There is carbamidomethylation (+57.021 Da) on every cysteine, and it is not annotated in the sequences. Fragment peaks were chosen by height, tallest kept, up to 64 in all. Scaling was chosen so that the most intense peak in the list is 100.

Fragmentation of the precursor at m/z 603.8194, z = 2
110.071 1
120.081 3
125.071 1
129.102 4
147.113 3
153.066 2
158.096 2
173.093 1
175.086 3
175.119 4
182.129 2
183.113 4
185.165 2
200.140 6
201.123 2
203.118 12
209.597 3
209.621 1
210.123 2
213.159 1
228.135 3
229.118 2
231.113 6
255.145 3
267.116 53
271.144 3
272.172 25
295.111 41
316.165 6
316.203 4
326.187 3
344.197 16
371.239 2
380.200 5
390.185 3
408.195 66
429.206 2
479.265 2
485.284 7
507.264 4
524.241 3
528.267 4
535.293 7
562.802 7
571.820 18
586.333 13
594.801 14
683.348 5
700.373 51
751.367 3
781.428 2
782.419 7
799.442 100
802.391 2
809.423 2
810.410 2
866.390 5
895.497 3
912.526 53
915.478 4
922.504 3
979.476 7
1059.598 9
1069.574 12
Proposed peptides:
1. M(+15.99)FIVNTNVPR (confidence 99%)
PTMs: oxidation on M1
Cleavages seen: 9 of 9
Measured neutral mass: 1205.624 Da
Order not fixed by the main ion series: none
Annotated peaks: 175.119 -> y1, 272.172 -> y2, 371.239 -> y3, 485.284 -> y4, 586.333 -> y5, 700.373 -> y6, 799.442 -> y7, 912.526 -> y8, 1059.598 -> y9, 295.111 -> b2, 408.195 -> b3, 507.264 -> b4, 255.145 -> y2-17, 683.348 -> y6-17, 781.428 -> y7-18, 782.419 -> y7-17, 895.497 -> y8-17, 231.113 -> b2-64, 344.197 -> b3-64, 390.185 -> b3-18, 267.116 -> a2, 380.200 -> a3, 479.265 -> a4, 571.820 -> prec-64^2, 185.165 -> internal IV-28, 213.159 -> internal IV, 429.206 -> internal VNTN, 120.081 -> Imm-F

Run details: Sampled organism(s): Homo sapiens. Recorded for this sample: material: cultured breast cancer cells. Fragmented using HCD.